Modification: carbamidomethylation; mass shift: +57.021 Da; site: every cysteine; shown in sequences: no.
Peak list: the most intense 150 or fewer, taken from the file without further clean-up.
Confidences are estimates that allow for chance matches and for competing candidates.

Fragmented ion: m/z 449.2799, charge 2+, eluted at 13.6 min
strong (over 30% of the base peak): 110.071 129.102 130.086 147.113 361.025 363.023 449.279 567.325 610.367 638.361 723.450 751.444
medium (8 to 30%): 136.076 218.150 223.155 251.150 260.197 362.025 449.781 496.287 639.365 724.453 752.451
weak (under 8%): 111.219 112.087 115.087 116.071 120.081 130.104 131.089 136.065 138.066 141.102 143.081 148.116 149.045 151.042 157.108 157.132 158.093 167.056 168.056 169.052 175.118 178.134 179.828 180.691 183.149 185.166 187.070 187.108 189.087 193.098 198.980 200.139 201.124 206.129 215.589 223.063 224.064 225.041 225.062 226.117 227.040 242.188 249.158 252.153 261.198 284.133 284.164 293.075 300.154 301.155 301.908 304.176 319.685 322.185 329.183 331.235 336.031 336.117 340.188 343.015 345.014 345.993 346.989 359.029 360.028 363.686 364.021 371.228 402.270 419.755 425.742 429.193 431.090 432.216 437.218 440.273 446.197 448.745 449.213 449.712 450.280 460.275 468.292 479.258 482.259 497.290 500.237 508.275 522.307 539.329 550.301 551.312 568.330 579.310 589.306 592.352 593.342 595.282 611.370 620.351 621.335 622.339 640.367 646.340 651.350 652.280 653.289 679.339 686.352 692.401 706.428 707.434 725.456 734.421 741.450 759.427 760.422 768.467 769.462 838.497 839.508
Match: RPLEAAIK
Chance of being right: 98%
Modifications: none
Elemental formula: C40H72N12O11
Theoretical neutral mass: 896.5444 Da
Precursor mass error: +1.0 ppm
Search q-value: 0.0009
Neutral mass: 896.545 Da
Order not shown by the fragments: P2-E4
Peak identities: 112.087 [imm R-NH3] | 115.087 [int. AA-CO] | 129.102 [y1-H2O] | 130.086 [y1-NH3] | 130.104 [y1-H2O M+1] | 131.089 [y1-NH3 M+1] | 143.081 [int. AA] | 147.113 [y1] | 148.116 [y1 M+1] | 242.188 [y2-H2O] | 260.197 [y2] | 261.198 [y2 M+1] | 284.164 [b5²⁺] | 319.685 [b6²⁺] | 331.235 [y3] | 340.188 [int. PLE] | 371.228 [y7²⁺] | 402.270 [y4] | 440.273 [p-H2O²⁺] | 449.279 [p²⁺] | 449.781 [p²⁺ M+1] | 450.280 [p²⁺ M+2] | 468.292 [a4] | 479.258 [b4-NH3] | 482.259 [int. PLEAA] | 496.287 [b4] | 497.290 [b4 M+1] | 539.329 [a5] | 550.301 [b5-NH3] | 567.325 [b5] | 568.330 [b5 M+1] | 610.367 [a6] | 611.370 [a6 M+1] | 620.351 [b6-H2O] | 621.335 [b6-NH3] | 622.339 [b6-NH3 M+1] | 638.361 [b6] | 639.365 [b6 M+1] | 640.367 [b6 M+2] | 723.450 [a7] | 724.453 [a7 M+1] | 725.456 [a7 M+2] | 734.421 [b7-NH3] | 741.450 [y7] | 751.444 [b7] | 752.451 [b7 M+1]

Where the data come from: The protein sample was treated with trypsin for digestion. Fragmentation: HCD; instrument: Q Exactive.